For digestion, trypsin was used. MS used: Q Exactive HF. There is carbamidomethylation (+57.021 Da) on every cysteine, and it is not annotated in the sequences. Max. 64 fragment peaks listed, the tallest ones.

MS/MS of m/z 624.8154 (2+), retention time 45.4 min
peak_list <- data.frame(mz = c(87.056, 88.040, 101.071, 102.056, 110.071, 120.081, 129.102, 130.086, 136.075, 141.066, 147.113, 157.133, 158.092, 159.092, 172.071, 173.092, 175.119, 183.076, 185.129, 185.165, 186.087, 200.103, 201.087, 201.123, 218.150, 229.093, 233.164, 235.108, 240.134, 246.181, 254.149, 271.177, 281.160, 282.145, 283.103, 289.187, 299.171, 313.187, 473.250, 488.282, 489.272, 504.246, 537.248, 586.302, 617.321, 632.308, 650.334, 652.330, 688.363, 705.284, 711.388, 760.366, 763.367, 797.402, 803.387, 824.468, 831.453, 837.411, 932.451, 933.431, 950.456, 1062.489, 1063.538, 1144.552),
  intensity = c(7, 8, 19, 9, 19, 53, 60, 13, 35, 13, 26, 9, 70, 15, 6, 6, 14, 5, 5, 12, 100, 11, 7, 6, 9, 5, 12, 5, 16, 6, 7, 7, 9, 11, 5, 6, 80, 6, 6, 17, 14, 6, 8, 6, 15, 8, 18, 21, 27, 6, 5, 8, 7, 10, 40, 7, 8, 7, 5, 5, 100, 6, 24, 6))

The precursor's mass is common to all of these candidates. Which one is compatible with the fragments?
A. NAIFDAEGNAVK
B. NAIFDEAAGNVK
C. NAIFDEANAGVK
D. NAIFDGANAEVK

Final answer: A, NAIFDAEGNAVK. Matching the b and y ions to the spectrum gives 11 for A, 9 for B, 9 for C and 8 for D.

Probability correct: 0.99
Peak identities: b2 = 186.09 | y9 = 950.46 | b3 = 299.17 | a2 = 158.09 | y1-H2O = 129.10 | F immonium = 120.08 | y8 = 803.39 | y7 = 688.36 | y1 = 147.11 | y10 = 1063.54 | y5 = 488.28 | y6 = 617.32 | y1-NH3 = 130.09 | b3-NH3 = 282.15 | internal AI-CO = 157.13 | E immonium = 102.06 | b3-H2O = 281.16 | D immonium = 88.04 | b6 = 632.31 | internal AE = 201.09 | a3 = 271.18 | a1 = 87.06 | internal AE-CO = 173.09 | internal GN = 172.07 | y2 = 246.18 | internal AE-H2O = 183.08 | y9-NH3 = 933.43 | y9-H2O = 932.45 | internal AI = 185.13